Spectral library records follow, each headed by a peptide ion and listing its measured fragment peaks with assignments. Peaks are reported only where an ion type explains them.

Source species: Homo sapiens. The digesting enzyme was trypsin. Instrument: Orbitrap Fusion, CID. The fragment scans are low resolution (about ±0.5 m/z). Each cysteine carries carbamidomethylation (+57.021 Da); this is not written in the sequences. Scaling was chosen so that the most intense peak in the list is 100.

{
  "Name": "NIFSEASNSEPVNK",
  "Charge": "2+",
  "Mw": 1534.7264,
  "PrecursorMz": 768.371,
  "mz": [200.09,228.18,375.36,457.29,538.06,711.22,759.56,874.39,875.49,945.51,946.51,1061.42,1074.59,1079.54,1161.62,1162.63,1308.63,1309.66],
  "intensity": [83.19,46.97,35.08,97.08,30.68,89.60,64.67,50.43,26.99,89.46,63.14,25.36,34.22,42.31,88.53,47.15,100.00,99.15],
  "ann": ["a2","b2","b3","y4","y10²⁺","y13²⁺","p-H2O²⁺","y8","y8+i","y9","y9+i","b10-H2O","y10","b10","y11","y11+i","y12","y12+i"]
}
Match probability: 99%

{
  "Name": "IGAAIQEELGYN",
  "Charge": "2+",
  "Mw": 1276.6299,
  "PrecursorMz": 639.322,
  "mz": [133.06,136.18,279.08,296.11,313.15,353.19,398.22,426.32,466.18,554.38,595.17,630.44,724.37,794.38,812.42,813.37,925.59,965.53,982.59,1145.61],
  "intensity": [74.60,27.91,24.53,51.35,50.45,57.20,31.03,32.32,36.85,50.96,51.38,25.98,27.25,25.71,54.05,29.37,45.24,39.00,100.00,56.14],
  "ann": ["y1","imm. Y","y2-NH3","y2","b4","y3","a5","b5","y4","b6","y5","p-H2O²⁺","y6","b8-H2O","b8","b8+i","b9","y8","b10","b11"]
}
Match probability: 99%

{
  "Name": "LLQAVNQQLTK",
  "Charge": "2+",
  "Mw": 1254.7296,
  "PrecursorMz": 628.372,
  "mz": [199.18,227.17,248.15,355.30,426.34,489.35,515.63,617.42,714.42,731.39,732.47,830.51,884.54,901.57,1012.56,1013.55,1029.58],
  "intensity": [32.69,21.28,9.75,19.37,14.42,11.29,60.86,10.74,10.67,77.21,39.10,46.58,11.57,100.00,23.47,17.09,42.99],
  "ann": ["a2","b2","y2","b3","b4","y4","y9²⁺","y5","y6-NH3","y6","y6+i","y7","y8-NH3","y8","y9-NH3","y9-NH3+i","y9"]
}
Match probability: 99%

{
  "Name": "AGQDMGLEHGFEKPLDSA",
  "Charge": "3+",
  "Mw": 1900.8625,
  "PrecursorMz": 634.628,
  "mz": [502.36,551.11,572.41,611.29,612.40,615.66,672.17,700.52,766.07,823.64,887.54,906.45,916.29,963.50,964.51],
  "intensity": [14.25,8.37,17.85,7.91,8.59,7.59,11.74,66.75,35.62,100.00,18.30,6.40,40.14,8.40,6.49],
  "ann": ["y5","y10²⁺","b11²⁺","y17³⁺","y6-H2O","y11²⁺","y12²⁺","y13²⁺","y14²⁺","y15²⁺","y16²⁺","y8","y17²⁺","y9","y9+i"]
}
Match probability: 99%